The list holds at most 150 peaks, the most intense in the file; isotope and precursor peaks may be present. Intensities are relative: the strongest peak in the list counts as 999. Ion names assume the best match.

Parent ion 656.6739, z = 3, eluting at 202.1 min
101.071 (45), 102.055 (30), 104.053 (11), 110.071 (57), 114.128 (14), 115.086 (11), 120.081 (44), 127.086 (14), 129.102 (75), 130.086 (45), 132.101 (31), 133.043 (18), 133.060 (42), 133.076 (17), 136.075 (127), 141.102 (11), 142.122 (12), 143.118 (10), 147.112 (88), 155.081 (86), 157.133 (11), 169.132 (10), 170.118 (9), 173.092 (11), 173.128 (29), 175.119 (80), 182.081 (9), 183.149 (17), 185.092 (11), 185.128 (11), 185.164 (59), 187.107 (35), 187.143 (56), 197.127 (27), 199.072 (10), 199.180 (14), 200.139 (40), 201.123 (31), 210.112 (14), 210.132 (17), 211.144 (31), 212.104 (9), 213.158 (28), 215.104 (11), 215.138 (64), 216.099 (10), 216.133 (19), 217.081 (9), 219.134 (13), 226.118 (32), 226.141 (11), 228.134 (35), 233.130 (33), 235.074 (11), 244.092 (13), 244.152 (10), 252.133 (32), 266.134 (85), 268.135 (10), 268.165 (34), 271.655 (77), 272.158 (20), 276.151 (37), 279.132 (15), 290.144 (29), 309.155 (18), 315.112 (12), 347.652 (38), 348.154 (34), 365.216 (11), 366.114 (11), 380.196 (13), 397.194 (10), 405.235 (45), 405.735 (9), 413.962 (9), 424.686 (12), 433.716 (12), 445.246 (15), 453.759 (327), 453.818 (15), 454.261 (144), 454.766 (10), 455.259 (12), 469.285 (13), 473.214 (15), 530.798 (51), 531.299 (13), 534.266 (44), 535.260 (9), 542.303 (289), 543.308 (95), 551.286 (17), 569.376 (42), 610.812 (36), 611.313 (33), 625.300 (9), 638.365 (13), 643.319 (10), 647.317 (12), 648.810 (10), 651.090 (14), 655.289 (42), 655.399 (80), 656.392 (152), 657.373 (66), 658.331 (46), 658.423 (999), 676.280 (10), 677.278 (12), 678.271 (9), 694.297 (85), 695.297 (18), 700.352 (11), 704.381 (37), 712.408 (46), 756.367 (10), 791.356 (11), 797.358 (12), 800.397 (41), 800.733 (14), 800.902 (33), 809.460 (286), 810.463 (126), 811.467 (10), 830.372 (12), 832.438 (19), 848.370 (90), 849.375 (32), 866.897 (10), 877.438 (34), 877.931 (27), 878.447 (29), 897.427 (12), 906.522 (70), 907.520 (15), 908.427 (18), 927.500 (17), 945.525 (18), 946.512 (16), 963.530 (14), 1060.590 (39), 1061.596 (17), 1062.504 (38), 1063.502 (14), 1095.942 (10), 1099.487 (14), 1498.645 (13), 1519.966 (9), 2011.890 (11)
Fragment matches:
175.12: y1
445.25: y4
542.30: y5
271.66: y5 2+
712.41: y7
809.46: y8
405.24: y8 2+
906.52: y9
453.76: y9 2+
963.53: y10
1060.59: y11
530.80: y11 2+
610.81: y12 2+
800.40: y16 2+
877.44: y18 2+
215.14: b2
908.43: b9
1062.50: b11
638.37: y6-NH3
946.51: y10-NH3
197.13: b2-H2O
187.14: a2
212.10: int GPG
252.13: int PGP
268.17: int PGL
309.16: int PGPG
315.11: int C(+57.02)PG
365.22: int PPGL
534.27: int PGPGPQ
101.07: imm. Q
133.04: imm. C(cam)
272.16: y5 2+ isotope
405.74: y8 2+ isotope
454.26: y9 2+ isotope
454.77: y9 2+ 2nd isotope
531.30: y11 2+ isotope
543.31: y5 isotope
611.31: y12 2+ isotope
800.90: y16 2+ isotope
810.46: y8 isotope
811.47: y8 2nd isotope
907.52: y9 isotope
1061.60: y11 isotope
1063.50: b11 isotope
Likeliest peptide: LTPGPGPQC(+57.02)PGPPGLPAQAR (prob. 99%)
Chemical formula: C86H138N26O25S
Calculated monoisotopic mass: 1967.0047 Da
Precursor error: -2.5 ppm
Intensity explained: 39%
Cleavages seen: 11 of 19
Precursor neutral mass: 1967.000 Da
Residues the ladder does not order: L1-T2, P3-G4, P5-Q8, G14-L15, A17-A19

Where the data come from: Source organism: Homo sapiens. Experimental condition: extract: multidrug inhibitor bead kinase enrichment; method: 2 m monolithic silica-C18 column, Q Exactive. The protease here was trypsin. Peptide fragmentation: HCD.